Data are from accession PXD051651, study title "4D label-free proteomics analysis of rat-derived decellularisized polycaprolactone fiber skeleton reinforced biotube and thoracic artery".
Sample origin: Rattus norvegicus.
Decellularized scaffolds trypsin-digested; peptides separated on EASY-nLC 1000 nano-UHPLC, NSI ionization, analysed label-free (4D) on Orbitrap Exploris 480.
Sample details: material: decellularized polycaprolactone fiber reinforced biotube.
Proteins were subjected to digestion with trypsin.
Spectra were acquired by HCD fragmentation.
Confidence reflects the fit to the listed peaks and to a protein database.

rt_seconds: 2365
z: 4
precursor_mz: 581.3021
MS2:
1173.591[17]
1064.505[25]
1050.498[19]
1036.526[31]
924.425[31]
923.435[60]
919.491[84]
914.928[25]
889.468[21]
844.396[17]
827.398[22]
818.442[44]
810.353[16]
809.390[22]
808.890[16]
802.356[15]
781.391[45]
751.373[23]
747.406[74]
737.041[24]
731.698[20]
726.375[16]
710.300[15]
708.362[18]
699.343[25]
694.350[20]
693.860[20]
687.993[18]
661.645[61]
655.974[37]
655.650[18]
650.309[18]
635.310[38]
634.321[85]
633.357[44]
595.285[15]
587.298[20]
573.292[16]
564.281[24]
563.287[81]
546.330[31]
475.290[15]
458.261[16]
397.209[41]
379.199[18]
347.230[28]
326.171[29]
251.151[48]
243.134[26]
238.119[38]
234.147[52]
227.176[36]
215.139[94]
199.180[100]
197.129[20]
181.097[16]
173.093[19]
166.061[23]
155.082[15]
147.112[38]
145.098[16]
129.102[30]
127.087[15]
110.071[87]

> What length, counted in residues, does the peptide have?
21 residues.

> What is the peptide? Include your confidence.
LLIHGTADDNVHFQQSAQISK
P(correct): 0.99

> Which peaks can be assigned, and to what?
147.112 is y1, 234.147 is y2, 347.230 is y3, 475.290 is y4, 546.330 is y5, 633.357 is y6, 889.468 is y8, 1036.526 is y9, 1173.591 is y10, 587.298 is y10++, 693.860 is y12++, 751.373 is y13++, 808.890 is y14++, 844.396 is y15++, 923.435 is y17++, 661.645 is y18+++, 699.343 is y19+++, 737.041 is y20+++, 227.176 is b2, 781.391 is b14++, 129.102 is y1-H2O, 458.261 is y4-NH3, 914.928 is y17-NH3++, 635.310 is b12-NH3++, 708.362 is b13-H2O++, 199.180 is a2, 145.098 is TA-CO internal, 155.082 is TA-H2O internal, 173.093 is TA internal, 251.151 is IH internal, 110.071 is H immonium, 809.390 is y14++ isotope

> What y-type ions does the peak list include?
y1, y2, y3, y4, y5, y6, y8, y9, y10, y12, y13, y14, y15, y17, y18, y19 and y20.

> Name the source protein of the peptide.
Dipeptidyl peptidase 4 (Dpp4, P14740), residues 702 to 722.

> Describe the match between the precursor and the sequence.
Expected m/z 581.3014; deviation +1.2 ppm.

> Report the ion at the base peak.
The identity of the m/z 199.180 peak is a2: the first 2 residues (LL), charge 1+, minus CO.